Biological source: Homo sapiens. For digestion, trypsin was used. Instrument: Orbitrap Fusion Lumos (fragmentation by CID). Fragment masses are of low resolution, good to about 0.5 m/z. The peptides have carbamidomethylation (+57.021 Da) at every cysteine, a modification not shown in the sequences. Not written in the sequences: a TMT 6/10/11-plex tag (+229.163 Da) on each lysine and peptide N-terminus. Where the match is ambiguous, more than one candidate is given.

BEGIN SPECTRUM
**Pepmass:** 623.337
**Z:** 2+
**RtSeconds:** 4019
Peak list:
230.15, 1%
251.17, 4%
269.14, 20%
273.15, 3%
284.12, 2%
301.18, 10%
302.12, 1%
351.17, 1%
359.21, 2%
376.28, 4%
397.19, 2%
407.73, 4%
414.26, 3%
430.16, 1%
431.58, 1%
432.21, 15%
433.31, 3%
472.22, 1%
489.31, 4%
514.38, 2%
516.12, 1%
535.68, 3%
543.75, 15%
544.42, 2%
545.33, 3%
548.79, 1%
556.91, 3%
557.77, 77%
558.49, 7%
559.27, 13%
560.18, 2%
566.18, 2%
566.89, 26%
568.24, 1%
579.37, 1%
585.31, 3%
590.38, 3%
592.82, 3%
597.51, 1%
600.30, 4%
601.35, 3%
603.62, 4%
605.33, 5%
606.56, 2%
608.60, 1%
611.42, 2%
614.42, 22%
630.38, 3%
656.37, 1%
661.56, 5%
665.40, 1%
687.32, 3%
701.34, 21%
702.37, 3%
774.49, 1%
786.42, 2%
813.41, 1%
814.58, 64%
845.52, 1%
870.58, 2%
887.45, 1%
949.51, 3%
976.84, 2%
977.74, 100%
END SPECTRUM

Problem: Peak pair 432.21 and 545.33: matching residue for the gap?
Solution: The gap comes to 113.12. The residue that fits is leucine or isoleucine (L/I), residue mass 113.08.

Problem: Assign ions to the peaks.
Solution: y2 at 269.14, y3 at 432.21, y4 at 545.33, y4++ at 273.15, y6 at 687.32, b3 at 559.27, b4 at 630.38, b5 at 701.34, b6 at 814.58, b8++ at 557.77, y2-H2O at 251.17, y3-H2O at 414.26, a6 at 786.42, a7 at 949.51, precursor-H2O++ at 614.42, y3 13C at 433.31, b3 13C at 560.18, b5 13C at 702.37

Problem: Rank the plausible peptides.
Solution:
1. EAEAAIYHL: very high

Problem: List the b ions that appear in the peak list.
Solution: b3, b4, b5, b6 and b8.

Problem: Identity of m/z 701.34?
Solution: Ion b5 is the peak at m/z 701.34: the first 5 residues (EAEAA), charge 1+.